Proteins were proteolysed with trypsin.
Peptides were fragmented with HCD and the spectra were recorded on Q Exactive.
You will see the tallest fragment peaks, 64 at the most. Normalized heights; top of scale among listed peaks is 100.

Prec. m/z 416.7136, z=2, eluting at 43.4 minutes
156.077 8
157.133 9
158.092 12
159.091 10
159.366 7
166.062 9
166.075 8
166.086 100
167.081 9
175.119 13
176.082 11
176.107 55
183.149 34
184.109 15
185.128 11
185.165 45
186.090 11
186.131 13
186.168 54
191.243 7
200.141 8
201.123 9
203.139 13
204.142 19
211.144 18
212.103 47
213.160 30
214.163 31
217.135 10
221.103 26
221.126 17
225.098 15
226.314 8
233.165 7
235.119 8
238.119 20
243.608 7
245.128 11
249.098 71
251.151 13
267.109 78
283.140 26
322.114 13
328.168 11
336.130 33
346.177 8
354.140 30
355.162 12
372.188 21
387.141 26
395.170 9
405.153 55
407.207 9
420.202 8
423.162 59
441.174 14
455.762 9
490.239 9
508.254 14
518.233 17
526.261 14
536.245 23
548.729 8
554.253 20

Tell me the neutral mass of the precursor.
It is 831.413 Da, since (m/z − 1.00728) × 2 gives that value.

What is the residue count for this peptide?
It contains 7 residues.

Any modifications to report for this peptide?
No, none.

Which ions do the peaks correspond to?
166.09 = y1, 267.11 = b2, 354.14 = b3, 441.17 = b4, 554.25 = b5, 249.10 = b2-H2O, 336.13 = b3-H2O, 423.16 = b4-H2O, 536.25 = b5-H2O, 526.26 = a5

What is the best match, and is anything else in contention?
EHSSLLF (high, 95%)

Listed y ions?
y1.